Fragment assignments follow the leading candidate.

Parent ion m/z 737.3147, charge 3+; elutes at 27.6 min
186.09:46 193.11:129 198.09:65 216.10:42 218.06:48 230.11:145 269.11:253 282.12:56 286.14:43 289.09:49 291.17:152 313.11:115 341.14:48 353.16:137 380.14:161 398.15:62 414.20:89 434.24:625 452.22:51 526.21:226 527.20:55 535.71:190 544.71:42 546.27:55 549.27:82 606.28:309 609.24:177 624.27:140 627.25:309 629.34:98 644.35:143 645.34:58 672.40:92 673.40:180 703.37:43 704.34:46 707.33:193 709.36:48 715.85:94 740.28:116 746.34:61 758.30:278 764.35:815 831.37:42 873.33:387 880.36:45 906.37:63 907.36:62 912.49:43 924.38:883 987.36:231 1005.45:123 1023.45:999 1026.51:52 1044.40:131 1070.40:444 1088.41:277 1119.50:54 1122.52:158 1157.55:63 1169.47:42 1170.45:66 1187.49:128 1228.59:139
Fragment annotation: {"y4": 434.24, "y6 +GD": 606.28, "y7 +T": 707.33, "y8 +G": 764.35, "y9 +C(cam)": 924.38, "y10 +V": 1023.45, "y11 +V": 1122.52, "b2 +HM": 269.11, "b3 +E": 398.15, "b4 +Q": 526.21, "b5 +T": 627.25, "b6 +M": 758.30, "b7 +D": 873.33, "b8 +N": 987.36, "b9 +T": 1088.41, "b9++": 544.71, "b10 +V": 1187.49, "y8-H2O": 746.34, "y9-H2O": 906.37, "y9-NH3": 907.36, "y10-H2O": 1005.45, "b3-H2O": 380.14, "b5-H2O": 609.24, "b6-H2O": 740.28, "b9-H2O": 1070.40, "b9-H2O++": 535.71, "b10-H2O": 1169.47, "b10-NH3": 1170.45, "int NT-H2O": 198.09, "int NT": 216.10, "int C(cam)G": 218.06, "int QT": 230.11}
Assignment: HMEQTMDNTVVC(cam)GTGDTSAR 0.99
Modified residues: carbamidomethylation on C12 | Molecular formula: C85H140N28O35S3 | Matched intensity: 75% | Source protein: Chaperonin HSP60, mitochondrial (LMXM_29_2820, E9B155) | Residues: 326-345 | Organism: Leishmania mexicana | Order taken from the database: H1-M2, G15-D16, T17-R20

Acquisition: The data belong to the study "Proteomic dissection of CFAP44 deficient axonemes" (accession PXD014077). The sample was prepared from Leishmania mexicana MHOM/GT/2001/U1103. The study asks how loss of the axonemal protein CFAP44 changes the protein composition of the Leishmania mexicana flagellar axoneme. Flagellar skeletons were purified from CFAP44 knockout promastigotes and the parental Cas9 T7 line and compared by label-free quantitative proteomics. Promastigotes extracted with 1% octylglucoside, then 1M NaCl; flagellar skeletons purified by sucrose gradient centrifugation; FASP tryptic digestion; LC-MS/MS on Q Exactive; label-free quantitation (SINQ). Sample details: strain: MHOM/GT/2001/U1103 Cas9 T7; material: flagellar skeletons (axonemes) of promastigotes; genotype: parental (Cas9 T7); extract: detergent- and salt-insoluble flagellar skeleton fraction. The digestion used trypsin. Acquisition details: instrument Q Exactive, fragmentation HCD.